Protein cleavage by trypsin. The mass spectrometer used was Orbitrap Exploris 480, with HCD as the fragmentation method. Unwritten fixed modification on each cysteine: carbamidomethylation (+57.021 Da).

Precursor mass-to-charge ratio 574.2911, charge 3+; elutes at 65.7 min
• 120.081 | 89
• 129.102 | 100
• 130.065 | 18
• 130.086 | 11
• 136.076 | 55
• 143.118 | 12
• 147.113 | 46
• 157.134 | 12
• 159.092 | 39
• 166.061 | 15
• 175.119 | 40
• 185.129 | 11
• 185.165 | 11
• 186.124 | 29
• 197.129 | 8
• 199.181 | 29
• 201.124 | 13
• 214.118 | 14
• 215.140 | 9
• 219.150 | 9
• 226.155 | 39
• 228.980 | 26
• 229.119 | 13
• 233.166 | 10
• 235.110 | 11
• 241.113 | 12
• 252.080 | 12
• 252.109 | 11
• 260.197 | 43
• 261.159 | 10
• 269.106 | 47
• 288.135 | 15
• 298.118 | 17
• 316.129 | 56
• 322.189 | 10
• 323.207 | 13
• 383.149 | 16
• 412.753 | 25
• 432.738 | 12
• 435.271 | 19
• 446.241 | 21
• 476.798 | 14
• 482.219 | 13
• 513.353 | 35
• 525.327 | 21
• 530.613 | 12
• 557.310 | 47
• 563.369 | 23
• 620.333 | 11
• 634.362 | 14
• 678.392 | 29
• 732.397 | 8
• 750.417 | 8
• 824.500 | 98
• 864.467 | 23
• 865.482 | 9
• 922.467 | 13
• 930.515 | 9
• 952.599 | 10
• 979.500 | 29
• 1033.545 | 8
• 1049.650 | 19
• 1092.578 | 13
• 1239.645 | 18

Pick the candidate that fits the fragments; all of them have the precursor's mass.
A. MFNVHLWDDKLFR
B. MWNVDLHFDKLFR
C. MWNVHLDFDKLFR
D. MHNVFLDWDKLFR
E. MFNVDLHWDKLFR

Option D. Tally of matched b and y ions: 7 for A, 5 for B, 5 for C, 14 for D and 7 for E.

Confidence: 0.99
Peak annotations:
175.12 → y1 +R
322.19 → y2 +F
435.27 → y3 +L
563.37 → y4 +K
678.39 → y5 +D
864.47 → y6 +W
432.74 → y6^2+
979.50 → y7 +D
1092.58 → y8 +L
1239.65 → y9 +F
620.33 → y9^2+
530.61 → y12^3+ +HNV
269.11 → b2 +MH
383.15 → b3 +N
482.22 → b4 +V
241.11 → a2
120.08 → immonium F
159.09 → immonium W